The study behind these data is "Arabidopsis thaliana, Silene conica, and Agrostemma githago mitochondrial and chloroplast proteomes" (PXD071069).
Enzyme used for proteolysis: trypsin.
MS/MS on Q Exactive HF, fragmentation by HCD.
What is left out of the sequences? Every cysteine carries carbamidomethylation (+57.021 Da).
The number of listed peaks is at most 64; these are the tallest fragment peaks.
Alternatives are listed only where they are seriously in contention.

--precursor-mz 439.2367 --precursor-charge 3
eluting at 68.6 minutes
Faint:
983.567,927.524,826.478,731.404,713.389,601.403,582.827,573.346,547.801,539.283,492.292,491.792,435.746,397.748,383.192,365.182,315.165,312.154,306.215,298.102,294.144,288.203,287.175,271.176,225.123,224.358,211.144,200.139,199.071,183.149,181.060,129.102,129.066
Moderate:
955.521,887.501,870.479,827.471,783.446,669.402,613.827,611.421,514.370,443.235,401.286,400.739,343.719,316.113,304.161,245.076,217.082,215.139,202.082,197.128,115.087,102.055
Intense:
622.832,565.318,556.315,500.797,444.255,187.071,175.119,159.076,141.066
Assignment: ADEISNIIRER
Probability correct: 99%
PTMs: none
Formula: C54H94N18O20
Monoisotopic mass: 1314.6892 Da
Precursor error: -0.7 ppm
Explained intensity: 75%
Backbone bonds with an ion: 9 of 10
Measured neutral mass: 1314.688 Da
Assigned peaks: 102.06: imm. E, 159.08: a2, 175.12: y1, 187.07: b2, 202.08: internal-SN, 217.08: internal-DE-CO, 245.08: internal-DE, 287.18: y4++, 298.10: b3-H2O, 304.16: y2, 315.17: internal-ISN, 316.11: b3, 343.72: y5++, 400.74: y6++, 435.75: y7-NH3++, 443.24: y3-NH3, 444.26: y7++, 491.79: y8-H2O++, 500.80: y8++, 556.32: y4-NH3, 565.32: y9++, 573.35: y4, 613.83: y10-H2O++, 622.83: y10++, 669.40: y5-NH3, 783.45: y6-NH3, 870.48: y7-NH3, 887.50: y7, 983.57: y8-NH3